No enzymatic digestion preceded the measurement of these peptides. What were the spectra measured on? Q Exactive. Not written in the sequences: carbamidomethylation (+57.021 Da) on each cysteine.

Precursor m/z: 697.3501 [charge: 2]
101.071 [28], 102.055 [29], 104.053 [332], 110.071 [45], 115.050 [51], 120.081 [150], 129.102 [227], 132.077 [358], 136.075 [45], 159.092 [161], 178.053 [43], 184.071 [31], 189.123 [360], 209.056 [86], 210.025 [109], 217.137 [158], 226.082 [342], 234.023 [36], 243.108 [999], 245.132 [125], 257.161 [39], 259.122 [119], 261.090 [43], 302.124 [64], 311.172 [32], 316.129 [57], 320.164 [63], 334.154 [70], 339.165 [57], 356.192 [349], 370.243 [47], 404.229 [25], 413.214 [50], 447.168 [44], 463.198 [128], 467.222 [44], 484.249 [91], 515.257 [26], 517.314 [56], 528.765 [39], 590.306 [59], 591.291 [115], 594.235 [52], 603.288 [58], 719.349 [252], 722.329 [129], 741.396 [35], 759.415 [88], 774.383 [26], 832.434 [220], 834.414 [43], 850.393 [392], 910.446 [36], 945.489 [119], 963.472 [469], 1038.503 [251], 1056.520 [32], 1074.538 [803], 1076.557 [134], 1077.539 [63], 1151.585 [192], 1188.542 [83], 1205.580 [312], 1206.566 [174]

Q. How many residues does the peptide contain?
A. 12 residues in total.

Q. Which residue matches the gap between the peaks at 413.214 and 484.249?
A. Subtraction gives 71.035, which matches the residue mass of alanine (A) (71.037).

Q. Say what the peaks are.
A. 189.123 y2, 320.164 y3, 910.446 y7, 1038.503 y9, 1151.585 y10, 243.108 b2, 356.192 b3, 413.214 b4, 484.249 b5, 759.415 b7, 945.489 b8, 1074.538 b9, 1205.580 b10, 603.288 b10^2, 963.472 y8-H2O, 226.082 b2-NH3, 339.165 b3-NH3, 467.222 b5-NH3, 741.396 b7-H2O, 1056.520 b9-H2O, 528.765 b9-H2O^2, 1188.542 b10-NH3, 217.137 int MI-CO, 245.132 int MI, 257.161 int GAK, 261.090 int EM, 316.129 int WE, 334.154 int FW, 370.243 int IGAK, 404.229 int GAKF, 447.168 int WEM, 463.198 int FWE, 591.291 int KFWE, 594.235 int FWEM, 101.071 immonium Q, 102.055 immonium E, 104.053 immonium M, 120.081 immonium F, 159.092 immonium W

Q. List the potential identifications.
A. {"NQIGAKFWEMIG": 0.99}

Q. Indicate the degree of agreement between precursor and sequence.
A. The error is -0.3 ppm, given a calculated m/z of 697.3503.

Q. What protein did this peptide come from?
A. Tubulin beta-1 chain (TUBB1, Q9H4B7), residues 14 to 25.